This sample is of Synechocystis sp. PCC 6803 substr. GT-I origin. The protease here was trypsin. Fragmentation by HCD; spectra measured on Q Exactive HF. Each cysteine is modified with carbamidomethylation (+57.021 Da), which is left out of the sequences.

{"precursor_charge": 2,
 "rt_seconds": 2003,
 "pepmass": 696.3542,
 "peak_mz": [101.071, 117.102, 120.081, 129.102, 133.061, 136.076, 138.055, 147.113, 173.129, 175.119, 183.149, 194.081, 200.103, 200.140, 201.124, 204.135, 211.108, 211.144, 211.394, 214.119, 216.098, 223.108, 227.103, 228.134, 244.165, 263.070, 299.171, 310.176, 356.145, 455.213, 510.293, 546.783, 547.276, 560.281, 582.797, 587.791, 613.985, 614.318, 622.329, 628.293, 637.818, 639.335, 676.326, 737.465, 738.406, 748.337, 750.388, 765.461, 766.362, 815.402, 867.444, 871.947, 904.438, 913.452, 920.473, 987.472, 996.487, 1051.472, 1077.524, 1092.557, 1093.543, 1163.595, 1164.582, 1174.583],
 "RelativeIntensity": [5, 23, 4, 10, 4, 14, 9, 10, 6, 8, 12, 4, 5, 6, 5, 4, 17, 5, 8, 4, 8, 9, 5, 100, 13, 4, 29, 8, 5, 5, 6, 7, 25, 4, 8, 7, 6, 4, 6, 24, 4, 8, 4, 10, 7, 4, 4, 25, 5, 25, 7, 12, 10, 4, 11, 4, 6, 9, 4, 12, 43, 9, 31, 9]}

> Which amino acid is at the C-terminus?
K, lysine.

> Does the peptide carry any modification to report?
Yes, specifically deamidation on Q6.

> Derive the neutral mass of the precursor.
1390.694 Da, which is the difference m/z − 1.00728 multiplied by 2.

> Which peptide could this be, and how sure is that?
VQAPEQ[Deamidated]VETVYK (confidence 99%)

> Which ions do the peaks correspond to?
101.071 is Q immonium | 129.102 is y1-18 | 136.076 is Y immonium | 147.113 is y1 | 173.129 is internal-TV-28 | 200.103 is internal-QA | 200.140 is a2 | 201.124 is internal-TV | 211.108 is b2-17 | 227.103 is internal-PE | 228.134 is b2 | 299.171 is b3 | 310.176 is y2 | 356.145 is internal-PEQ[Deamidated] | 455.213 is internal-PEQ[Deamidated]V | 510.293 is y4 | 547.276 is y9^2+ | 582.797 is y10^2+ | 637.818 is y11-18^2+ | 639.335 is y5 | 738.406 is y6 | 867.444 is y7 | 996.487 is y8 | 1093.543 is y9 | 1164.582 is y10